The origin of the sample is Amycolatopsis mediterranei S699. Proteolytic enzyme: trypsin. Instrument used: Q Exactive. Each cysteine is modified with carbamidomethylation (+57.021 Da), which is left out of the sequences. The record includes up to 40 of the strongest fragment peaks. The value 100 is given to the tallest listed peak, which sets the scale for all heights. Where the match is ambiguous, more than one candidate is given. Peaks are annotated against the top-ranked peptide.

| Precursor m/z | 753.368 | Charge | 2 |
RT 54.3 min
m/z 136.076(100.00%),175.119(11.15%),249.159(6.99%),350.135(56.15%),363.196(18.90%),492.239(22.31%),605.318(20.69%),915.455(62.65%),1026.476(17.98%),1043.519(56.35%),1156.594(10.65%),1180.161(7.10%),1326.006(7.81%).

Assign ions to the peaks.
175.119 (y1 +R), 363.196 (y3 +ST), 492.239 (y4 +E), 605.318 (y5 +L), 915.455 (y7 +YF), 1043.519 (y8 +Q), 1156.594 (y9 +L), 350.135 (b3 +ADY), 1026.476 (y8-NH3), 136.076 (Imm-Y)

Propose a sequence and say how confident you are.
ADYLQYFLESTR 0.99